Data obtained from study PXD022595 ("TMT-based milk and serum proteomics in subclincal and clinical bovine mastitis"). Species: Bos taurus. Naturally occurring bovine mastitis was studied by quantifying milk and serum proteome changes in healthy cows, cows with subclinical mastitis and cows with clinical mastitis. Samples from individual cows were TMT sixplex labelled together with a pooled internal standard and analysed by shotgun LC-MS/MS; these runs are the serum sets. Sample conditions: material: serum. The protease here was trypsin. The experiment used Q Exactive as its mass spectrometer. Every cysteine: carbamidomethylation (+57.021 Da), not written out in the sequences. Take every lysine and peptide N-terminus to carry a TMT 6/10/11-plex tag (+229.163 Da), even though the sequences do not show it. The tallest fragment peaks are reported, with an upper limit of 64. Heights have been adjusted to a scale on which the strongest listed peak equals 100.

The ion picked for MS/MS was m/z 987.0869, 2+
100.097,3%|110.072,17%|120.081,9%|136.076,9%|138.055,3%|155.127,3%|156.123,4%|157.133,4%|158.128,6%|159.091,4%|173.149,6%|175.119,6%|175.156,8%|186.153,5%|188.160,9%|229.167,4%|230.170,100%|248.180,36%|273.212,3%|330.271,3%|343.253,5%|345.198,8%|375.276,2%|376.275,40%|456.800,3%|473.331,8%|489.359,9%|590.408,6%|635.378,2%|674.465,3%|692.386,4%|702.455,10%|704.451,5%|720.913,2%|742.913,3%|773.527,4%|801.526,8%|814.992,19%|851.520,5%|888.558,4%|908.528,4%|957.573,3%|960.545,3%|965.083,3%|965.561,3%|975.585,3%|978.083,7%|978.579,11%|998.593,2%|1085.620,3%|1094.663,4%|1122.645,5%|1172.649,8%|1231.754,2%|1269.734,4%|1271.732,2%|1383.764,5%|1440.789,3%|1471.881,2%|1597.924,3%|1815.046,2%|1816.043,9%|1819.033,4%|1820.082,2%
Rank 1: DKVSSFFNTLK, probability 0.99
Modifications: only the fixed ones; Elemental formula: C83[13C]12H152N17[15N]3O24; Cleavages seen: 10 of 10; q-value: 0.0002; From protein: Apolipoprotein A-IV (APOA4, Q32PJ2); Location: 349-359; Organism: Bos taurus
Ion assignments:
  376.275 y(1)
  489.359 y(2)
  590.408 y(3)
  704.451 y(4)
  851.520 y(5)
  998.593 y(6)
  1085.620 y(7)
  1172.649 y(8)
  1271.732 y(9)
  814.992 y(10)^2+
  345.198 b(1)
  702.455 b(2)
  801.526 b(3)
  888.558 b(4)
  975.585 b(5)
  1122.645 b(6)
  1269.734 b(7)
  1383.764 b(8)
  692.386 b(8)^2+
  742.913 b(9)^2+
  1597.924 b(10)
  957.573 b(5)-H2O
  674.465 a(2)
  773.527 a(3)
  1094.663 a(6)
  978.083 precursor-H2O^2+
  978.579 precursor-NH3^2+
  120.081 imm(F)
  230.170 whole tag